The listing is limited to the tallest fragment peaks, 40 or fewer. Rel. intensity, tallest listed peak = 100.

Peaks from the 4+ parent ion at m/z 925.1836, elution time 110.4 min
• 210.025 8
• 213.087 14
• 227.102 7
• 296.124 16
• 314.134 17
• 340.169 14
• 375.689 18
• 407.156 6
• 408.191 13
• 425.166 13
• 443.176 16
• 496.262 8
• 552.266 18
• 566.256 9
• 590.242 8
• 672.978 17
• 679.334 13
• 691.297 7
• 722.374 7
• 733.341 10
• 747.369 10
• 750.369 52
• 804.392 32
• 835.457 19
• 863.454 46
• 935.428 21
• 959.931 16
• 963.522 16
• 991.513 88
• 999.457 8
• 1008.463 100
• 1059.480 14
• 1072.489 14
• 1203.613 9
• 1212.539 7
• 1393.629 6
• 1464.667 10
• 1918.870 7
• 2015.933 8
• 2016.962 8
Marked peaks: y(3) (408.191); y(6) (747.369); y(7) (804.392); y(8) (935.428); y(9) (1072.489); y(12) (1393.629); y(13) (1464.667); y(17) (1918.870); y(17)(2+) (959.931); y(18) (2015.933); y(18)(2+) (1008.463); y(18)-H2O(2+) (999.457); internal PDT-H2O (296.124); internal PDT (314.134); internal PDTE (443.176); internal PPELD (552.266); internal PDTEF (590.242); internal PDTEFT (691.297)
Interpretation: RHC(cam)ILAIQPDTEFTPPELDASSFHMGPELC(cam)TK, probability 90%
Monoisotopic mass: 3696.7375 Da | Backbone bonds with an ion: 9 of 31 | Residues the ladder does not order: R1-T14, P16-D19, S21-F23, P27-L29, C30-K32

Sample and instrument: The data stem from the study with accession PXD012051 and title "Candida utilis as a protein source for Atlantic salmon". Sample organism: Salmo salar. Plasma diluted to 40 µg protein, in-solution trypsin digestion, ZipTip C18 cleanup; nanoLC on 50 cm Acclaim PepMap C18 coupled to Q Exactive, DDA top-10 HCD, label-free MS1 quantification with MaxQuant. Protease used: trypsin. Data were collected on Q Exactive.